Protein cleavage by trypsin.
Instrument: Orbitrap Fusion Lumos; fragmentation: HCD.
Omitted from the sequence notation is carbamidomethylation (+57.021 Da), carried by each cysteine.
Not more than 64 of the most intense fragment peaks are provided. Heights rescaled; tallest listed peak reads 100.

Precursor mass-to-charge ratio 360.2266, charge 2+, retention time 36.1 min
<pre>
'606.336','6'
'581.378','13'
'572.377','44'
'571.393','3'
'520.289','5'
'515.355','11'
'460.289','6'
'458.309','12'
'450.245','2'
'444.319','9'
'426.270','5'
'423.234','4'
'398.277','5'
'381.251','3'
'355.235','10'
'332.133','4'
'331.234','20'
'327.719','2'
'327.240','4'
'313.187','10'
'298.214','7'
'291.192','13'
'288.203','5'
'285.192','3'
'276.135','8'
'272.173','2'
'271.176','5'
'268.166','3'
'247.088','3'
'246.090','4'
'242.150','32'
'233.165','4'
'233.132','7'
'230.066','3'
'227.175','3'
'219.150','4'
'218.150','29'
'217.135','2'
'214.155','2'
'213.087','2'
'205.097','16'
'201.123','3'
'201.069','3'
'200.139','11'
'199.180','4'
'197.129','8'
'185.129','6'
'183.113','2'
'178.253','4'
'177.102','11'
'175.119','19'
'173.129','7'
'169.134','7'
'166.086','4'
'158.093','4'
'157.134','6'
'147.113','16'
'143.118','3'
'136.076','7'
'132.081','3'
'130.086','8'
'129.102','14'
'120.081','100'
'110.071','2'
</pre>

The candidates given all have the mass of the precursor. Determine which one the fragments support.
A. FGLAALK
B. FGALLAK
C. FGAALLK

Candidate B, FGALLAK.

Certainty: near certain, 99%
Marked peaks: 120.081 = immonium F, 129.102 = y1-18, 130.086 = y1-17, 147.113 = y1, 157.134 = internal AL-28, 177.102 = a2, 185.129 = internal AL, 199.180 = internal LL-28, 200.139 = y2-18, 201.123 = y2-17, 205.097 = b2, 218.150 = y2, 227.175 = internal LL, 242.150 = internal GAL, 276.135 = b3, 298.214 = internal ALL, 331.234 = y3, 355.235 = internal GALL, 444.319 = y4, 515.355 = y5, 572.377 = y6